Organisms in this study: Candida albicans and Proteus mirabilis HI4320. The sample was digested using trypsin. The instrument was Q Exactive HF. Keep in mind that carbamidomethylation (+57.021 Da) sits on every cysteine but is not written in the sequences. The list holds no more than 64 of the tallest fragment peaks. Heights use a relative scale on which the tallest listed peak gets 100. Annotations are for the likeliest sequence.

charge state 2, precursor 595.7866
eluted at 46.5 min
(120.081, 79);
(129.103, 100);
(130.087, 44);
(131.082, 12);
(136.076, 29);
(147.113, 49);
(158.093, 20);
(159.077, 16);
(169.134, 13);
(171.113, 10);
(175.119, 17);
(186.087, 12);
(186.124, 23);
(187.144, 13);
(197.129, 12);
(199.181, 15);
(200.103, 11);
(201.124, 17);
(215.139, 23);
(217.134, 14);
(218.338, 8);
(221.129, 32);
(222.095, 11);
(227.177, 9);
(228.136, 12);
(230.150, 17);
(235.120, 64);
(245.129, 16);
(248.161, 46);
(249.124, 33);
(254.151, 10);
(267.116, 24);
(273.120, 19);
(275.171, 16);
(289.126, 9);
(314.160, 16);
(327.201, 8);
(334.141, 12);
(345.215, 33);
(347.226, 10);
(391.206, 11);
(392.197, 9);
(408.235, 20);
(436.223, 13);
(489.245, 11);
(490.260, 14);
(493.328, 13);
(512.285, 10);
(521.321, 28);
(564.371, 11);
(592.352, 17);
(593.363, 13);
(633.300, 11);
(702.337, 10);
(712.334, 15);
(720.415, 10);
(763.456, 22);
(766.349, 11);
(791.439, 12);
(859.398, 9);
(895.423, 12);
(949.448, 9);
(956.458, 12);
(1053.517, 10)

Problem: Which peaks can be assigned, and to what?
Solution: 147.113 [y1 +K], 248.161 [y2 +T], 436.223 [y4 +GM], 712.334 [y6 +FE], 859.398 [y7 +F], 956.458 [y8 +P], 1053.517 [y9 +P], 235.120 [b2 +HP], 129.103 [y1-H2O], 130.087 [y1-NH3], 230.150 [y2-H2O], 314.160 [b3-H2O], 334.141 [FEG internal], 392.197 [PFF internal], 120.081 [Imm-F]

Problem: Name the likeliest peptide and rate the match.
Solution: {"HPPFFEGMTK": "99%"}

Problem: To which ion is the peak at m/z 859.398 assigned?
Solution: The peak at m/z 859.398 is the ion y7, which here means the last 7 residues (FFEGMTK), charge 1+.